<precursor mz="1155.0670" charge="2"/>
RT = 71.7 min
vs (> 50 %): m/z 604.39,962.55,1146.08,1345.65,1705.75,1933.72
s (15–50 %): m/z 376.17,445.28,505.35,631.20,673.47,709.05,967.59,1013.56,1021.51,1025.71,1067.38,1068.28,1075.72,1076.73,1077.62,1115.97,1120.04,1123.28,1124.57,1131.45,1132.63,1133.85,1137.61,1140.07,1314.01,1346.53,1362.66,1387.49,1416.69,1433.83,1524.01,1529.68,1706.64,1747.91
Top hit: C[Nethylmaleimide]FSVSMLAGPNDRSDVEK[TMT6plex] - 0.99
Modified residues: N-ethylmaleimide on C1 and a TMT 6/10/11-plex tag on K18 | Formula: C95[13C]4H158N25[15N]O33S2 | Calculated monoisotopic mass: 2308.1031 Da | Mass error: +7.1 ppm | Protein: Ubiquitin recognition factor in ER-associated degradation protein 1 (Ufd1, P70362) | Measured neutral mass: 2308.119 Da | Order taken from the database: C1-F2, S3-V4, S5-M6, P10-N11, R13-D15
Assignments: 376.17 b2, 445.28 b3-H2O, 505.35 y2, 604.39 y3, 631.20 b5-H2O, 673.47 y10++, 709.05 y11++, 962.55 y6, 967.59 y16++ or b17++, 1021.51 b9, 1077.62 y7, 1146.08 precursor-H2O++, 1345.65 y10, 1346.53 y10 M+1, 1416.69 y11, 1529.68 y12, 1705.75 b15, 1706.64 b15 M+1, 1747.91 y14, 1933.72 b17

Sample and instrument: Source organism: Mus musculus. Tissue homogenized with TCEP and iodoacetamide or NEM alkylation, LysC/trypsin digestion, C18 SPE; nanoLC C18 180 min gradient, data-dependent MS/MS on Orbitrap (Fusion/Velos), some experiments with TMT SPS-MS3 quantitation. Peptides were produced with trypsin as the protease. For these measurements the instrument was LTQ Orbitrap Velos and fragmentation was done by CID. Fragment m/z values are accurate only to about 0.5.